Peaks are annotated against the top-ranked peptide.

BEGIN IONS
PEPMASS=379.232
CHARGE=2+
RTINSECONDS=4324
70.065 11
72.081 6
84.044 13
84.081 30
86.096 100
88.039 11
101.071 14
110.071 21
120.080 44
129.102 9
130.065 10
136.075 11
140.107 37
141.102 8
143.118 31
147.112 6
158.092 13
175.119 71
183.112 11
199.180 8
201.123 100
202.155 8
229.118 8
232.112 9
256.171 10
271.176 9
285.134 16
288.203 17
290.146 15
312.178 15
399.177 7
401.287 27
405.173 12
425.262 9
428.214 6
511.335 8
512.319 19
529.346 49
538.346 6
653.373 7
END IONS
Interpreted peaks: none
Proposed sequence: none found
Precursor neutral mass: 756.449 Da

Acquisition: Species in the dataset: Escherichia coli and Homo sapiens. Sample details: strain: A549; material: cells; treatment: 4% formaldehyde fixation; dose: 1 mM labeling reagent; time: 30 min labeling; medium: Ham's F-12K with 10% FBS. Proteins were digested with trypsin. Instrument and fragmentation method: Orbitrap Eclipse, HCD.